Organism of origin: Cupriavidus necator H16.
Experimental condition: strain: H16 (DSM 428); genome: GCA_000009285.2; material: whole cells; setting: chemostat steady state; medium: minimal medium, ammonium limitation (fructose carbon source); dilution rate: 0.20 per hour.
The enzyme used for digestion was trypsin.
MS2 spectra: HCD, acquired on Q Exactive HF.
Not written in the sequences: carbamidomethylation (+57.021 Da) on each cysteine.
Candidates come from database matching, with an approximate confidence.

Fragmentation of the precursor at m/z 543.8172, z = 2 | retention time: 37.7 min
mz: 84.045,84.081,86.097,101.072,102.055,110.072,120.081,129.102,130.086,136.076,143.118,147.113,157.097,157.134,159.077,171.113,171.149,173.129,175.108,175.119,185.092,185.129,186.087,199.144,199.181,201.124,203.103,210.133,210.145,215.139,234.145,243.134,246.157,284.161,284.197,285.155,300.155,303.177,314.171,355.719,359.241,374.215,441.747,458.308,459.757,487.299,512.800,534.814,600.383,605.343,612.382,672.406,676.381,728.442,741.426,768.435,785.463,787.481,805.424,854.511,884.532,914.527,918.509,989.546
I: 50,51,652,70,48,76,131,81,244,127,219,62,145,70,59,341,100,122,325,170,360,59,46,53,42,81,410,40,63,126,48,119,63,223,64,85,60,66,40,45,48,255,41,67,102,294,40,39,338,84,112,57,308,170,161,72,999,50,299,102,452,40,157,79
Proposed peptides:
1) TTVGQLLAQR: almost certain, 99%
Modifications: none
Formula: C46H83N15O15
Error: +0.5 ppm
Bond coverage: 8 of 9
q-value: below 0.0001
Protein's organism: Cupriavidus necator
Measured neutral mass: 1085.620 Da
Stretches of unproven order: none
Labelled peaks: y7 785.46, imm(L/I) 86.10, y8 884.53, b2 203.10, b2-H2O 185.09, y5 600.38, a2 175.11, y4 487.30, y3 374.22, b3-H2O 284.16, y1 175.12, y6 728.44, int(VG) 157.10, int(TV-CO) 173.13, int(VGQ) 285.16, int(TV) 201.12, int(VG-CO) 129.10, y7-NH3 768.44, imm(Q) 101.07, int(LA-CO) 157.13, y2 303.18, int(LA) 185.13, imm(Q-NH3) 84.05, int(GQ) 186.09, p-H2O++ 534.81
Further peaks fit a co-eluting peptide: VALEAM(+15.99)VLAR, charge 2, m/z 544.81; its peaks: b2 171.11, y2 246.16, b3 284.20, y3 359.24, y4 458.31, y5 605.34, y6 676.38, y7 805.42, y8 918.51, y9 989.55